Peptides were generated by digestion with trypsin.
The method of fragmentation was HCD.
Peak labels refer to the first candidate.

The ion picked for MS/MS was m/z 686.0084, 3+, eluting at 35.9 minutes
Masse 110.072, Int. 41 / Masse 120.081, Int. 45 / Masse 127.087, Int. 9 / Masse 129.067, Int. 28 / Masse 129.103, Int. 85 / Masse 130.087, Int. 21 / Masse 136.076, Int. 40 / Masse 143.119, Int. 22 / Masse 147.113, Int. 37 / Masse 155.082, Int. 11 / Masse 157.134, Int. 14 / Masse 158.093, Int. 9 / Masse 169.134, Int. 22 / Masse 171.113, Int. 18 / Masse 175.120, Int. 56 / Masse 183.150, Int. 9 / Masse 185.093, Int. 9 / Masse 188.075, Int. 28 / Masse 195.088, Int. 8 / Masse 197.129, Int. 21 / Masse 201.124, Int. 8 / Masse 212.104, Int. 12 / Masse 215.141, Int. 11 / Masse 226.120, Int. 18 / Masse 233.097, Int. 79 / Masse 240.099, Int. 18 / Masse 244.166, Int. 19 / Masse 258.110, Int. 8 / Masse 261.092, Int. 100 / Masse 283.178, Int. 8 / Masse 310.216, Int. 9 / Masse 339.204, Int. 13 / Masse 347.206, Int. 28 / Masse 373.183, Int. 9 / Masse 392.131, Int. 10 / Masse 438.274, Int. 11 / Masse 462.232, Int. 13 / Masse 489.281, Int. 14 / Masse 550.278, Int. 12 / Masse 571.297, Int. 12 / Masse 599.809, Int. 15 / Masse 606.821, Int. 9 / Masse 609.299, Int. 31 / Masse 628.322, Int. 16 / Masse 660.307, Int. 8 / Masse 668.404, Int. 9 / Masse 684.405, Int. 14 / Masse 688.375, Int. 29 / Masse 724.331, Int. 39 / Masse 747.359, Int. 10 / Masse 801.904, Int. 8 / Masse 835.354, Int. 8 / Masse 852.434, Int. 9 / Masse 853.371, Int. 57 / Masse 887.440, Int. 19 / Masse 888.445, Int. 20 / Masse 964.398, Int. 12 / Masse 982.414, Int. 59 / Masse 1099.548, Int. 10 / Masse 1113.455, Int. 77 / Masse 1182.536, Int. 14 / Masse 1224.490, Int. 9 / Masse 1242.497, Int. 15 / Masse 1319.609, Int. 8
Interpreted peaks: y1 +R = 175.120; y5 = 489.281; y8 +TFD = 852.434; y11 +SEN = 1182.536; y12 +H = 1319.609; y12^2+ = 660.307; y15^2+ +IVA = 801.904; b2 +EQ = 258.110; y1-NH3 = 158.093; b2-H2O = 240.099; Imm-H = 110.072; Imm-F = 120.081
Proposed peptide: EQPVIVAHSENTFDGSGIR (high, 90%)
Precursor mass error: +0.6 ppm; Cleavages seen: 7 of 18; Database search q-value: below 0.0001; Precursor neutral mass: 2055.003 Da